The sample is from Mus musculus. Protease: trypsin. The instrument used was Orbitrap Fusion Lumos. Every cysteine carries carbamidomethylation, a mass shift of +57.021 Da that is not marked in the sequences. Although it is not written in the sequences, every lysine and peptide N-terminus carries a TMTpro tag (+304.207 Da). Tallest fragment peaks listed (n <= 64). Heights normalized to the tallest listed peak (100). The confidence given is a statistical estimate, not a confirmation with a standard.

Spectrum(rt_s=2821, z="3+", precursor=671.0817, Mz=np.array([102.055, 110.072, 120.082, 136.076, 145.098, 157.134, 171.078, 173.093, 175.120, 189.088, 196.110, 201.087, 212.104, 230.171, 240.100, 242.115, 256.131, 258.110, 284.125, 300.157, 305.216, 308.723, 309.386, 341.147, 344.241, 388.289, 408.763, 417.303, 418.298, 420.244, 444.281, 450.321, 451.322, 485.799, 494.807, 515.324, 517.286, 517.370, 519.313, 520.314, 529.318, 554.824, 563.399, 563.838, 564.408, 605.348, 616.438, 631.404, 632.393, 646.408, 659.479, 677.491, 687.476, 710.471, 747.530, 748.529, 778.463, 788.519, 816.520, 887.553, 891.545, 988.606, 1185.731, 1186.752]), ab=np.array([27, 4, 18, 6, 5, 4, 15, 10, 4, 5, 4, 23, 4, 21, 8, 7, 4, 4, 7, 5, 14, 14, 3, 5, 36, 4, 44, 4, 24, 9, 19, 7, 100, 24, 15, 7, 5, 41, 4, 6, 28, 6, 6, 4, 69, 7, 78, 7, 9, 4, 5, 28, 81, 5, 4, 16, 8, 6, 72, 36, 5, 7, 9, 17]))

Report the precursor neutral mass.
2010.223 Da; that is (m/z − 1.00728) times 3.

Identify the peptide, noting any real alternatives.
IVVAEATSSTALLK, confident

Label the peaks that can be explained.
102.055 = imm(E); 145.098 = int AT-CO; 171.078 = int TS-H2O; 173.093 = int AT; 189.088 = int TS; 201.087 = int AE; 300.157 = int VAE; 305.216 = cleaved tag; 418.298 = b1+; 451.322 = y1+; 517.370 = b2+; 564.408 = y2+; 616.438 = b3+; 659.479 = y3-H2O+; 677.491 = y3+; 687.476 = b4+; 748.529 = y4+; 788.519 = a5+; 816.520 = b5+; 887.553 = b6+; 988.606 = b7+